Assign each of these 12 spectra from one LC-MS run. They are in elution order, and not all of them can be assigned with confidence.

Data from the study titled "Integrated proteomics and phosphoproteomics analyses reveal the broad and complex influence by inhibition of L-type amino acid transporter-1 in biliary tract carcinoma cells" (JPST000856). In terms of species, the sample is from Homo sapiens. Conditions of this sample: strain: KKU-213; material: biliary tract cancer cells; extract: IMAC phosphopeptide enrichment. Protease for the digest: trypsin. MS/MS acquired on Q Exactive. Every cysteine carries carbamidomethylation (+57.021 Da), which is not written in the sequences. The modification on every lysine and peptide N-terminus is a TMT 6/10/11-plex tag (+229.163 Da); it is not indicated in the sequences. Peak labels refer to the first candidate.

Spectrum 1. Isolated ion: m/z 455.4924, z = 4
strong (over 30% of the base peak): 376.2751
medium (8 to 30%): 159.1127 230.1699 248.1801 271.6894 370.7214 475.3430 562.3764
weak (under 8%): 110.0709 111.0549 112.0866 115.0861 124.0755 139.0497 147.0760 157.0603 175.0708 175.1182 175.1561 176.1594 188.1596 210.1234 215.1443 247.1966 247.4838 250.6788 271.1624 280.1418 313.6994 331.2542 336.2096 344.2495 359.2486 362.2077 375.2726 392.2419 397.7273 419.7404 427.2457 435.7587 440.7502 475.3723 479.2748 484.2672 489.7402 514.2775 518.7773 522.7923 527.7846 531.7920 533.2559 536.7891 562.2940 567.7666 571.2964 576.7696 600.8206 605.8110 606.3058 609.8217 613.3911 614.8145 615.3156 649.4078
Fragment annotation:
112.0866 immonium R-17
147.0760 int SS-28
157.0603 int SS-18
175.0708 int SS
230.1699 intact tag
271.6894 b2^2
280.1418 b4^3
336.2096 b3^2
359.2486 y1-17
370.7214 b4-98^2
376.2751 y1
475.3430 y2
489.7402 b6-18^2
533.2559 b7-18^2
536.7891 b8-98^2
562.3764 y3
576.7696 b8-18^2
649.4078 y4
Top candidate: RRES[+79.9663]ASSSSSVK
Estimated confidence: 0.70
Next best: RRESASSS[+79.9663]SSVK (0.10); RRESAS[+79.9663]SSSSVK (0.10); RRESASS[+79.9663]SSSVK (0.10)
Measured neutral mass: 1817.940 Da

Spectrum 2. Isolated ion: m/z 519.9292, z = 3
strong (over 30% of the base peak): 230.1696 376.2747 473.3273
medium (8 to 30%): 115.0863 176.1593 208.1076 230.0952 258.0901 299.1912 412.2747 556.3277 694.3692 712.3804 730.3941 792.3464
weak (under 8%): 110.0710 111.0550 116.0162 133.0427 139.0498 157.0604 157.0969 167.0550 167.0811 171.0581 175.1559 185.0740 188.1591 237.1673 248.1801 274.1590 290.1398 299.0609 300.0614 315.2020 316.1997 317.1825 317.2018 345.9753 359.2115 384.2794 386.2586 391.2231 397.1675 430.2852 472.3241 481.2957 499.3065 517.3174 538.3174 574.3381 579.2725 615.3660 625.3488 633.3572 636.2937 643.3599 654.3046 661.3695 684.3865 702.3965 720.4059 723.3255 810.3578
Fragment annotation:
133.0427 immonium C(cam)
230.0952 int PC-28
230.1696 intact tag
237.1673 y2^2
258.0901 int PC
317.1825 y3^2
317.2018 b1
376.2747 y1
412.2747 b2-18
430.2852 b2
473.3273 y2
499.3065 b3-18
517.3174 b3
556.3277 b4-18
574.3381 b4
633.3572 y3
643.3599 b5-18
661.3695 b5
730.3941 b6-98
810.3578 b6-18
Top candidate: SLSGSS[+79.9663]PCPK
Estimated confidence: 0.75
Next best: S[+79.9663]LSGSSPCPK (0.10); SLS[+79.9663]GSSPCPK (0.10); SLSGS[+79.9663]SPCPK (0.05)
Measured neutral mass: 1556.766 Da

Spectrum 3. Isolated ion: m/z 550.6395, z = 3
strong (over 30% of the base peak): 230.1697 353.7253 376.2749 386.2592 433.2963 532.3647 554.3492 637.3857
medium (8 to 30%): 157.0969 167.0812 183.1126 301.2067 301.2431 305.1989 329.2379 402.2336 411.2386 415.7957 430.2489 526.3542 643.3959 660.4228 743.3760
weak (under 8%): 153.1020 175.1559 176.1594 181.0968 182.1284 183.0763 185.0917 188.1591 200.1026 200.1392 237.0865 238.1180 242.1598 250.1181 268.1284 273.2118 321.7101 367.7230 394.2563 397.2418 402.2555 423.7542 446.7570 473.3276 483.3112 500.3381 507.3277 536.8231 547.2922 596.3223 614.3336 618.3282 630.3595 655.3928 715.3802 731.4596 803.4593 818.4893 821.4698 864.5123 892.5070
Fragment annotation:
157.0969 int VG
167.0812 int PS-18
185.0917 int PS
200.1026 int AQ
230.1697 intact tag
301.2431 a1
329.2379 b1
376.2749 y1
386.2592 b2
433.2963 y2
483.3112 b3
526.3542 a4
532.3647 y3
554.3492 b4
637.3857 b5-98
643.3959 y4-17
660.4228 y4
731.4596 y5
818.4893 y6
821.4698 b7-98
892.5070 b8-98
Top candidate: VGPAT[+79.9663]PSAQVGK
Estimated confidence: 0.98
Modified residues: phosphorylation on T5
Elemental formula: C64[13C]8H123N16[15N]2O23P
Calculated monoisotopic mass: 1648.8955 Da
Cleavages seen: 10 of 11
Measured neutral mass: 1648.897 Da
Stretches of unproven order: T5-P6

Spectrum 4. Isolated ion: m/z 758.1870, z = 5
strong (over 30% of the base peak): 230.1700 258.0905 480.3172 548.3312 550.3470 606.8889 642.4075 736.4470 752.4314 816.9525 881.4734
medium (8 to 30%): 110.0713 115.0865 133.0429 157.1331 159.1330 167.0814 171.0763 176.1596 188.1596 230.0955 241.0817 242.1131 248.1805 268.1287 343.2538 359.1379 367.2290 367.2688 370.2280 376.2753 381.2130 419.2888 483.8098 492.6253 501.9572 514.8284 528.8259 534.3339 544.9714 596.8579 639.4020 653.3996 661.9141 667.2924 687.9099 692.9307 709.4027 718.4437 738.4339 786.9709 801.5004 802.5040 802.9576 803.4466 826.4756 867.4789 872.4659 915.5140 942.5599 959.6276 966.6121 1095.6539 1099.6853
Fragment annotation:
110.0713 immonium H
133.0429 immonium C(cam)
230.0955 int PC-28
230.1700 intact tag
258.0905 int PC
359.1379 int PCT
367.2290 b1
367.2688 y2^2
376.2753 y1
419.2888 b3^2
480.3172 b2
483.8098 b4^2
514.8284 y5-98^2
548.3312 b5^2
550.3470 y6-98^2
596.8579 b6^2
606.8889 y7-98^2
642.4075 y8-98^2
653.3996 b7^2
687.9099 b8-98^2
692.9307 y9-98^2
736.4470 y10-98^2
752.4314 b9-98^2
786.9709 y11-98^2
816.9525 b10-98^2
881.4734 b11-98^2
915.5140 y13-98^2
959.6276 y4
966.6121 b4
1095.6539 b5
1099.6853 y6-98
Top candidate: HIKEEPLS[+79.9663]EEEPCTSTAIAS[+79.9663]PEKK
Estimated confidence: 0.99
Modified residues: phosphorylation on S8 and phosphorylation on S20
Elemental formula: C147[13C]16H270N34[15N]4O57P2S
Calculated monoisotopic mass: 3785.9011 Da
Cleavages seen: 10 of 23
Measured neutral mass: 3785.899 Da
Stretches of unproven order: S8-S20, P21-E22

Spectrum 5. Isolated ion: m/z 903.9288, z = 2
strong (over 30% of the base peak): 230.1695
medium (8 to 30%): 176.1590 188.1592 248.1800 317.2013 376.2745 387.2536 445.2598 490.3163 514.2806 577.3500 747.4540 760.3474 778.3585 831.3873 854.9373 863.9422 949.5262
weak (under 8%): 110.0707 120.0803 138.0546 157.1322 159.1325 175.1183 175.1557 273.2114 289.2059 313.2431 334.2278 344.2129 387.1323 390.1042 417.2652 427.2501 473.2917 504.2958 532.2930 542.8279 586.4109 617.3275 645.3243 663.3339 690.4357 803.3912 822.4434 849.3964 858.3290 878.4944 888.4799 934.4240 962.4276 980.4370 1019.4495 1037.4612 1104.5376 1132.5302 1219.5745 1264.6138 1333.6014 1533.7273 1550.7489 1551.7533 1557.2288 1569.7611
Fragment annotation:
230.1695 intact tag
289.2059 a1
317.2013 b1
376.2745 y1
417.2652 a2
427.2501 b2-18
445.2598 b2
473.2917 y2-17
490.3163 y2
514.2806 b3-98
577.3500 y3
645.3243 b4-98
690.4357 y4
747.4540 y5
760.3474 b5-98
831.3873 b6-98
854.9373 precursor-98^2
858.3290 b5
878.4944 y6
949.5262 y7
962.4276 b7-98
1019.4495 b8-98
1132.5302 b9-98
1264.6138 y10-98
1333.6014 b11-98
Top candidate: SQS[+79.9663]MDAMGLSNK
Estimated confidence: 0.99
Modified residues: phosphorylation on S3
Elemental formula: C65[13C]8H126N17[15N]2O27PS2
Calculated monoisotopic mass: 1805.8459 Da
Cleavages seen: 9 of 11
Measured neutral mass: 1805.843 Da
Stretches of unproven order: S3-D5

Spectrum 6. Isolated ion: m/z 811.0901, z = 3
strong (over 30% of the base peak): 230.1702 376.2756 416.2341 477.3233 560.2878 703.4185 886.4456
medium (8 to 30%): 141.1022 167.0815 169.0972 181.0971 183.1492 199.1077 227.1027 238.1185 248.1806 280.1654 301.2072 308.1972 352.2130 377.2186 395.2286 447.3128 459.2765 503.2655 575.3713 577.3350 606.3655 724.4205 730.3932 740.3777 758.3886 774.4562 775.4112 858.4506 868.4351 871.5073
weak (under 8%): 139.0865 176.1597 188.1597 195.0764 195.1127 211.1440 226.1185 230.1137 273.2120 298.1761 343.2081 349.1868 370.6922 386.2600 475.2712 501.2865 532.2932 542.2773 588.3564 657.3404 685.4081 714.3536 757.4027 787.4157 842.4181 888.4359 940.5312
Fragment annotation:
141.1022 int PA-28
169.0972 int PA
181.0971 int PT-18
183.1492 int PL-28
195.1127 int PP
199.1077 int PT
211.1440 int PL
226.1185 int QP
227.1027 int PE
230.1137 int TQ
230.1702 intact tag
273.2120 a1
280.1654 int PLS-18
298.1761 int PLS
301.2072 b1
308.1972 int PPL
343.2081 y4-18^2
352.2130 y4^2
376.2756 y1
395.2286 int PPLS
416.2341 b2
475.2712 a3
477.3233 y2
503.2655 b3
532.2932 a4
542.2773 b4-18
560.2878 b4
588.3564 y3-18
606.3655 y3
657.3404 b5
685.4081 y4-18
703.4185 y4
724.4205 y12-98^2
730.3932 a6
740.3777 b6-18
758.3886 b6
774.4562 y5
858.4506 a7
868.4351 b7-18
871.5073 y6
886.4456 b7
940.5312 y7-98
Top candidate: ADSGPTQPPLSLS[+79.9663]PAPETK
Estimated confidence: 0.85
Next best: ADSGPTQPPLS[+79.9663]LSPAPETK (0.10)
Modified residues: phosphorylation on S13
Elemental formula: C98[13C]8H174N23[15N]2O37P
Calculated monoisotopic mass: 2430.2449 Da
Cleavages seen: 13 of 18
Measured neutral mass: 2430.248 Da
Stretches of unproven order: P8-S13

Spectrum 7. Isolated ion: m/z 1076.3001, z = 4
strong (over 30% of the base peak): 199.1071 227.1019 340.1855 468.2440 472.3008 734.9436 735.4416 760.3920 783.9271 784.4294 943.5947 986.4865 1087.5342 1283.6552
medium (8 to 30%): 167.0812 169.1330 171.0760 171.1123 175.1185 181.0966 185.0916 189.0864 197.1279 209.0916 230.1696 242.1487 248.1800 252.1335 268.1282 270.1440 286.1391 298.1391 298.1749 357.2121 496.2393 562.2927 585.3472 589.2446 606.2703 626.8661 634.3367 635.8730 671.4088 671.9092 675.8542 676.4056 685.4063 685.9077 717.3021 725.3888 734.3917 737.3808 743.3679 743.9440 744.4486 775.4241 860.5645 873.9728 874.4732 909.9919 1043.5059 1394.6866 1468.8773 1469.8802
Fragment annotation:
167.0812 int PS-18
169.1330 int VP-28
171.0760 int ST-18
171.1123 int PT-28
175.1185 y1
181.0966 int PT-18
185.0916 int PS
189.0864 int ST
197.1279 int VP
199.1071 int PT
209.0916 int PE-18
227.1019 int PE
230.1696 intact tag
242.1487 int LQ
252.1335 int PTA-18
268.1282 int PST-18
270.1440 int PTA
286.1391 int PST
298.1391 int APE
298.1749 int VPT
340.1855 int PEL
468.2440 int PELQ
472.3008 b5-98^2
496.2393 int PTAPE
562.2927 y5
585.3472 b7-98^2
589.2446 int PSTSTD
634.3367 b7^2
635.8730 b8-98^2
675.8542 b8-18^2
685.4063 b9-98^2
685.9077 b9-98^2 M+1
725.3888 b9-18^2
734.3917 b9^2
734.9436 b10-98^2
735.4416 b10-98^2 M+1
743.3679 y7-17
760.3920 y7
783.9271 b10^2
784.4294 b10^2 M+1
860.5645 b4
873.9728 b12-18^2
874.4732 b12-17^2
909.9919 b13-17^2
943.5947 b5-98
986.4865 y9
1087.5342 y10
1283.6552 y12
1394.6866 y13-17
1468.8773 b10-98
1469.8802 b10-98 M+1
Top candidate: SSVKT[+79.9663]PETVVPTAPELQPSTSTDQPVTPEPTSQATR
Estimated confidence: 0.80
Next best: SS[+79.9663]VKTPETVVPTAPELQPSTSTDQPVTPEPTSQATR (0.05)
Measured neutral mass: 4301.171 Da

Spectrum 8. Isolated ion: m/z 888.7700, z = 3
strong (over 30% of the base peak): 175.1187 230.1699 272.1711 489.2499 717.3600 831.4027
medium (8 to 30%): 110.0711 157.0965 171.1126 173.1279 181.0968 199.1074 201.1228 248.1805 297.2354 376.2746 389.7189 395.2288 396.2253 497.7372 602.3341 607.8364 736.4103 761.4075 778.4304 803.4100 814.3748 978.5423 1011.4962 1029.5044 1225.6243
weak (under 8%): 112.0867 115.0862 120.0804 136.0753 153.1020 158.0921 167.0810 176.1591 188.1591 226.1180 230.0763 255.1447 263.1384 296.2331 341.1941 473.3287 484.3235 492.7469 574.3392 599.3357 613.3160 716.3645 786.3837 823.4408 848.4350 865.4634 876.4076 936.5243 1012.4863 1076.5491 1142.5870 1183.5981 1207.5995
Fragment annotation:
112.0867 immonium R-17
158.0921 y1-17
171.1126 int PT-28
173.1279 int TV-28
175.1187 y1
181.0968 int PT-18
199.1074 int PT
201.1228 int TV
230.0763 int DN
230.1699 intact tag
255.1447 y2-17
272.1711 y2
341.1941 y3-98
389.7189 y7-98^2
395.2288 int ISPP
489.2499 b3
574.3392 a4
602.3341 b4
717.3600 b5
778.4304 y7-98
803.4100 a6
814.3748 b6-17
831.4027 b6
865.4634 y8-98
876.4076 y7
978.5423 y9-98
1011.4962 b8-18
1012.4863 b8-17
1029.5044 b8
1142.5870 b9
1225.6243 b10-18
Top candidate: GSDIDNPTLTVMDISPPSRS[+79.9663]PR
Estimated confidence: 0.95
Modified residues: phosphorylation on S20
Elemental formula: C106[13C]4H184N30[15N]O41PS
Calculated monoisotopic mass: 2663.2829 Da
Cleavages seen: 9 of 21
Measured neutral mass: 2663.288 Da
Stretches of unproven order: G1-D3, P7-T8, T10-S15, P16-S20

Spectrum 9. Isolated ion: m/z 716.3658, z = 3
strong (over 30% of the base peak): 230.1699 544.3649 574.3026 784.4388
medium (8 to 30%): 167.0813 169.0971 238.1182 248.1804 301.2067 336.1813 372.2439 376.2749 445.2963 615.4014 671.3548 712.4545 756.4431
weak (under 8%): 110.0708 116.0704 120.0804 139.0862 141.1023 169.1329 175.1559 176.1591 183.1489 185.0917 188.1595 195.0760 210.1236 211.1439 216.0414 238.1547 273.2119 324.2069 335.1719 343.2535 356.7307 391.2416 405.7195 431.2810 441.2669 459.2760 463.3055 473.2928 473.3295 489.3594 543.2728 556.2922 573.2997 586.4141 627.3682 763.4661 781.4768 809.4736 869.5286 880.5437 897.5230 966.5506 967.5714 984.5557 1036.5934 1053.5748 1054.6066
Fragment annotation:
141.1023 int PA-28
169.0971 int PA
183.1489 int PL-28
211.1439 int PL
230.1699 intact tag
273.2119 a1
301.2067 b1
356.7307 y5-98^2
372.2439 b2
376.2749 y1
405.7195 y5^2
431.2810 a3
441.2669 b3-18
445.2963 y2-98
459.2760 b3
543.2728 y2
544.3649 y3-98
556.2922 b4-18
574.3026 b4
615.4014 y4-98
671.3548 b5
712.4545 y5-98
756.4431 a6
784.4388 b6
869.5286 a7
897.5230 b7
966.5506 b8-18
984.5557 b8
1053.5748 b9-18
Top candidate: AASDPLLSSVS[+79.9663]PAVS[+79.9663]K
Estimated confidence: 0.80
Next best: AASDPLLSS[+79.9663]VSPAVS[+79.9663]K (0.20)
Measured neutral mass: 2146.076 Da

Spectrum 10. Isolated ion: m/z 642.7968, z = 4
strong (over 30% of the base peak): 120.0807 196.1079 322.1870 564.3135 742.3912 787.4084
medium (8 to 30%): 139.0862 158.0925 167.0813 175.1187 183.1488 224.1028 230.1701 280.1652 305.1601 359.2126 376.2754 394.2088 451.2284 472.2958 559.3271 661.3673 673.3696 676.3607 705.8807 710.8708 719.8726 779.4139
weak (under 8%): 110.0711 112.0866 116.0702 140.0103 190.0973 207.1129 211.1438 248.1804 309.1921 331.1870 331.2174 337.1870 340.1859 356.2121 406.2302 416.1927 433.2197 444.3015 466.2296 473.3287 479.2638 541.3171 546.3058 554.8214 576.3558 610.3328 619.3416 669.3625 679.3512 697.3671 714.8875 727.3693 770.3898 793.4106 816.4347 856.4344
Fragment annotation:
112.0866 immonium R-17
120.0807 immonium F
158.0925 y1-17
175.1187 y1
183.1488 int PL-28
211.1438 int PL
230.1701 intact tag
305.1601 y2-17
322.1870 y2
331.1870 y5^2
331.2174 a1
340.1859 int PLE
359.2126 b1
394.2088 y7-98^2
433.2197 y3-18
444.3015 a2
451.2284 y3
472.2958 b2
541.3171 b3-18
546.3058 y4-18
554.8214 b8-98^2
559.3271 b3
564.3135 y4
610.3328 int PLREN
619.3416 b9-98^2
661.3673 y5
673.3696 b4
676.3607 b10-98^2
697.3671 int PLRENS
719.8726 b11-98^2
742.3912 b5-98
787.4084 y7-98
793.4106 b12-98^2
Top candidate: ELSNS[+79.9663]PLRENSFGS[+79.9663]PLEFR
Estimated confidence: 0.99
Modified residues: phosphorylation on S5 and phosphorylation on S14
Elemental formula: C103[13C]4H169N28[15N]O40P2
Calculated monoisotopic mass: 2567.1661 Da
Cleavages seen: 9 of 18
Measured neutral mass: 2567.158 Da
Stretches of unproven order: S5-S14

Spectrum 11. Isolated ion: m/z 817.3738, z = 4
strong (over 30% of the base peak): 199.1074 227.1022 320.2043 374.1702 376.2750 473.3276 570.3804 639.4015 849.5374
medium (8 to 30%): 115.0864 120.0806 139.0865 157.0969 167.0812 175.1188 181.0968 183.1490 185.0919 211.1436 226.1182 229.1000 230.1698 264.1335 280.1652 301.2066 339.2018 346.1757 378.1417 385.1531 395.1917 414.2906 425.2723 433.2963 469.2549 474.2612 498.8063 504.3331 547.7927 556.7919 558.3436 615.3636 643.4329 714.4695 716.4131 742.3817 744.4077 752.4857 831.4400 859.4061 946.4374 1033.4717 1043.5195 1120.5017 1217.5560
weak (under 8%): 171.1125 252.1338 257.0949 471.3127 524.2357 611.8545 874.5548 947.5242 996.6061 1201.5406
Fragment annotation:
120.0806 immonium F
175.1188 y1
230.1698 intact tag
301.2066 b1
414.2906 b2
469.2549 y3
471.3127 b3
558.3436 b4
615.3636 b5
716.4131 a6
744.4077 b6
831.4400 b7
859.4061 y7
946.4374 y8
1033.4717 y9
1043.5195 b9-98
1120.5017 y10
1217.5560 y11
Top candidate: AIGSGESET[+79.9663]PPSTPTAQEPSSSGGFEFFR
Estimated confidence: 0.80
Next best: AIGSGESETPPST[+79.9663]PTAQEPSSSGGFEFFR (0.10)
Measured neutral mass: 3265.466 Da

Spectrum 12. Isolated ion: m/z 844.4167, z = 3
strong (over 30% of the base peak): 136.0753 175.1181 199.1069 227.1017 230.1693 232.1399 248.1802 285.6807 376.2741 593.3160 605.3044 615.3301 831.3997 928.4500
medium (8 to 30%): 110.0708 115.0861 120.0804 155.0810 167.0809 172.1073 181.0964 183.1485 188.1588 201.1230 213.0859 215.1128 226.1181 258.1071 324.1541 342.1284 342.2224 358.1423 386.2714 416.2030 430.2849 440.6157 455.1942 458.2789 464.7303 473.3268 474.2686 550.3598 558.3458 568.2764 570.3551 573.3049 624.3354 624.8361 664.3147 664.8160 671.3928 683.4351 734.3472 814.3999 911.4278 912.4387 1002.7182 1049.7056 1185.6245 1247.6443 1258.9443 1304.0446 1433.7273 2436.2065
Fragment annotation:
136.0753 immonium Y
175.1181 y1
181.0964 y3^2
199.1069 int PE-28
215.1128 y2-17
227.1017 int PE
230.1693 intact tag
232.1399 y2
285.6807 b3-98^2
324.1541 int PPE
342.2224 b4-98^2
358.1423 int PEM
386.2714 b1
416.2030 y7^2
455.1942 int PPEM
464.7303 y8^2
474.2686 y4
568.2764 int PPEMI
570.3551 b3-98
605.3044 y5
615.3301 b9-98^2
664.3147 b9^2
664.8160 b9^2 M+1
683.4351 b4-98
734.3472 y6
831.3997 y7
911.4278 y8-17
912.4387 y8-17 M+1
928.4500 y8
Top candidate: RTT[+79.9663]LCGTLDYLPPEMIEGR
Estimated confidence: 0.75
Next best: RT[+79.9663]TLCGTLDYLPPEMIEGR (0.20)
Measured neutral mass: 2530.228 Da